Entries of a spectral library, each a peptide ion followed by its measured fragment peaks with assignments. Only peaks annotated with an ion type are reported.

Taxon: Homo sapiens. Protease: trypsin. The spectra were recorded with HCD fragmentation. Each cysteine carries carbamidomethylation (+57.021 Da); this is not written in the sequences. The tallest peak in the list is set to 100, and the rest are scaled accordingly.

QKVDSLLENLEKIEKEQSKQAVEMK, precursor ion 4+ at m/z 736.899
239.15 66 b2-H2O
240.14 100 b2-NH3
278.15 89 y2
339.20 20 b3-NH3
356.23 15 b3
357.18 14 int(LEN)
389.19 48 y3-H2O
407.20 12 y3
454.23 16 b4-NH3
577.30 25 y5
653.35 46 y11^2
688.33 12 y6-NH3
705.37 25 y6
732.40 14 precursor-H2O^4
732.65 93 precursor-NH3^4
732.89 61 precursor-NH3^4 isotope
774.41 44 y13^2
838.46 51 y14^2
885.51 14 a8
902.98 22 y15^2
903.48 41 y15^2 isotope
913.51 17 b8
920.48 21 y8
1009.54 18 b9-H2O
1010.53 16 b9-NH3
1016.55 19 y17^2
1081.08 38 y18^2
Conf.: confident